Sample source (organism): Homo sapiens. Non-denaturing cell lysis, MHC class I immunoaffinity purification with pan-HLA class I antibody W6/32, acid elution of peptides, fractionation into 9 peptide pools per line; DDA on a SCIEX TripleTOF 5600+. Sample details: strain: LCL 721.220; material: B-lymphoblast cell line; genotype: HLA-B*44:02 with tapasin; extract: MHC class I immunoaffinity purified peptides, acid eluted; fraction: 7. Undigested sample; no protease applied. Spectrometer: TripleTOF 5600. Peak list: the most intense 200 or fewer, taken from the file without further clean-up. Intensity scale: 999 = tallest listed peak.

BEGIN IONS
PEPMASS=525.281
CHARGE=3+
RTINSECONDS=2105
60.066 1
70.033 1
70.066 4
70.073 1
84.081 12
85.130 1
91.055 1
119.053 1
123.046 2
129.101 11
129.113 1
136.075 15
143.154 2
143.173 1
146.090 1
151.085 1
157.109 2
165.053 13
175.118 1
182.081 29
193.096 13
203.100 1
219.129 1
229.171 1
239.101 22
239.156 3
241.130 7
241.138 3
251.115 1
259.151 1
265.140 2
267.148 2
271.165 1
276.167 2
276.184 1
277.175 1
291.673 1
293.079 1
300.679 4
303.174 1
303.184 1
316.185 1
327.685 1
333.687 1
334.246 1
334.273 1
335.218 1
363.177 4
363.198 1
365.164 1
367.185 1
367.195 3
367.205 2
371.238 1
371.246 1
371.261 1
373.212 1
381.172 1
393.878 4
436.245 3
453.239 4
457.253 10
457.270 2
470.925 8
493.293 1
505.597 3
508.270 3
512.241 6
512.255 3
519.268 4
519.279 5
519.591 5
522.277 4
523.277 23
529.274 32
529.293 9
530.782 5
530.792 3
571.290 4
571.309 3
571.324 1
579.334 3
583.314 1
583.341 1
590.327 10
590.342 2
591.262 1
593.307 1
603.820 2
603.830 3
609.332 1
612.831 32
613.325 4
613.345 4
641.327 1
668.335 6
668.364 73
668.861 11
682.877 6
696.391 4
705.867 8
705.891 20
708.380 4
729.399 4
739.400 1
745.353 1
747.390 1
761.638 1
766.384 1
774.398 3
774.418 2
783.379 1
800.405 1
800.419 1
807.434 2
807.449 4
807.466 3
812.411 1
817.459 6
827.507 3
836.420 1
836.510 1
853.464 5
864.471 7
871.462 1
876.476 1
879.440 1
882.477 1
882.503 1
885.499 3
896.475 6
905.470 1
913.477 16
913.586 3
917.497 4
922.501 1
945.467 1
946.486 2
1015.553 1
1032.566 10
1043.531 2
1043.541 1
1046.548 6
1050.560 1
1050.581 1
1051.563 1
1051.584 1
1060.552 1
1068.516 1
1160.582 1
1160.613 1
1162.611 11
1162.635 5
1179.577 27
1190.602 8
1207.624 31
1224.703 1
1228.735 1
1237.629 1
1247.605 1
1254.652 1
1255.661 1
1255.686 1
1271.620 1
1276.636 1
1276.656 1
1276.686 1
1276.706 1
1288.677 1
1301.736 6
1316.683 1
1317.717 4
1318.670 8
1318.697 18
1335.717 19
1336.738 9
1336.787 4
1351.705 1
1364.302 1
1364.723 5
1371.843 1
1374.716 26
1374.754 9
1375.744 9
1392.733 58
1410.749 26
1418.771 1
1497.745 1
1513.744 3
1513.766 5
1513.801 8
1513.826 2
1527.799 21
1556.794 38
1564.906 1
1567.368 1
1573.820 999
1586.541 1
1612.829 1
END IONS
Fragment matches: 84.081 is immonium K-NH3, 129.113 is a1, 136.075 is immonium Y, 182.081 is y1, 239.101 is y2, 265.140 is b4^2, 367.195 is y3, 457.253 is b7^2, 512.241 is b4-NH3, 519.268 is parent-H2O^3, 523.277 is y8^2, 529.274 is b4, 530.782 is b8^2, 668.364 is b10^2, 668.861 is b10^2 M+1, 800.405 is y6-NH3, 913.477 is b7, 946.486 is y7, 1043.531 is b8-NH3, 1060.552 is b8, 1160.582 is y9, 1190.602 is b9-NH3, 1207.624 is b9, 1288.677 is y10, 1317.717 is b10-H2O, 1318.697 is b10-NH3, 1335.717 is b10, 1374.716 is b11-H2O, 1392.733 is b11, 1573.820 is parent
Candidate peptides:
- REKDVERFFKGY - 0.90
Mods: none
Elemental formula: C72H108N20O20
Species: Homo sapiens
Precursor neutral mass: 1572.821 Da